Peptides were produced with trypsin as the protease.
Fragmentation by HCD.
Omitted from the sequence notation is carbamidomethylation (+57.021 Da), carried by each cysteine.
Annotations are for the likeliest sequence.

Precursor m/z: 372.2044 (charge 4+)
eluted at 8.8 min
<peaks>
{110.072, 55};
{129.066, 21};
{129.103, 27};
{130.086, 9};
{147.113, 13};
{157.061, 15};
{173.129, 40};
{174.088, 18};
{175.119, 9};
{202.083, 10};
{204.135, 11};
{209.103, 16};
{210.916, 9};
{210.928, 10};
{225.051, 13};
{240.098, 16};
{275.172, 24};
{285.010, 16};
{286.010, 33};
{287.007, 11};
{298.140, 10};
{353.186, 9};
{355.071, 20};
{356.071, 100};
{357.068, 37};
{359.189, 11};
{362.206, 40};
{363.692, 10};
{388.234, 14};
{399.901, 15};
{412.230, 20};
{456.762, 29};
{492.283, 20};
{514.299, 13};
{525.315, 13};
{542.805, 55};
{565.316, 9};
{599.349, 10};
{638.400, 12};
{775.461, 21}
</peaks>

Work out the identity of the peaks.
* 147.113 = y1
* 204.135 = y2
* 275.172 = y3
* 412.230 = y4
* 525.315 = y5
* 638.400 = y6
* 775.461 = y7
* 388.234 = y7^2
* 456.762 = y8^2
* 492.283 = y9^2
* 542.805 = y10^2
* 362.206 = y10^3
* 599.349 = y11^2
* 399.901 = y11^3
* 202.083 = b2
* 129.103 = y1-H2O
* 130.086 = y1-NH3
* 174.088 = a2
* 129.066 = internal-AG
* 209.103 = internal-AH
* 110.072 = imm H

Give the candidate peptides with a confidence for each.
NSSLTAHHIIHAGK
Assignment confidence: 0.99